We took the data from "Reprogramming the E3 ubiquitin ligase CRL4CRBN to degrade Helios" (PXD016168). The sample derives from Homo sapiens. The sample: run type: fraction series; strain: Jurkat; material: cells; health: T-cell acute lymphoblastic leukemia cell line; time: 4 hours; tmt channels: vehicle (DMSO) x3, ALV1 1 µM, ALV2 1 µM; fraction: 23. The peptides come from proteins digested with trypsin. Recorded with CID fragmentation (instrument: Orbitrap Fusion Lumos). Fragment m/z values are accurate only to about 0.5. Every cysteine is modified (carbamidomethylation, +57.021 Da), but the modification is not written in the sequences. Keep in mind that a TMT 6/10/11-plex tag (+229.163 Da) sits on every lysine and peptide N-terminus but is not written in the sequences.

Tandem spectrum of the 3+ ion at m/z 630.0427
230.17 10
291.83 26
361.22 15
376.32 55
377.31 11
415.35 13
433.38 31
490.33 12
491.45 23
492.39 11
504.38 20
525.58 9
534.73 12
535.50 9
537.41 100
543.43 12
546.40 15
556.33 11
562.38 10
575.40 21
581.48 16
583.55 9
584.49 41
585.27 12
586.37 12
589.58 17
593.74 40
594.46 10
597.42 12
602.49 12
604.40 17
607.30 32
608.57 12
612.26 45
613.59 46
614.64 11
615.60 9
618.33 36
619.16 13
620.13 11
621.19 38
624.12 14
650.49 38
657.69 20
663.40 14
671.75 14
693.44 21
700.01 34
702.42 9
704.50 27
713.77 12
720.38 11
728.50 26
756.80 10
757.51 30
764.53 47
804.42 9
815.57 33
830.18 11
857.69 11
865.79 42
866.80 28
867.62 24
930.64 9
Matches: {"KLEEDLLVEVSR": 0.99}
Modified residues: only the fixed ones; Chemical formula: C78[13C]8H148N18[15N]2O26; Theoretical neutral mass: 1887.1083 Da; Precursor mass error: -1.1 ppm; Backbone bonds with an ion: 7 of 11; Organism: Homo sapiens
Fragment annotation:
537.41 b5^2+
764.53 b9^2+
593.74 b6^2+
650.49 b7^2+
700.01 b8^2+
815.57 y7
361.22 y3
415.35 b3^2+
490.33 y4
857.69 b11^2+
930.64 y8 or a4
702.42 y6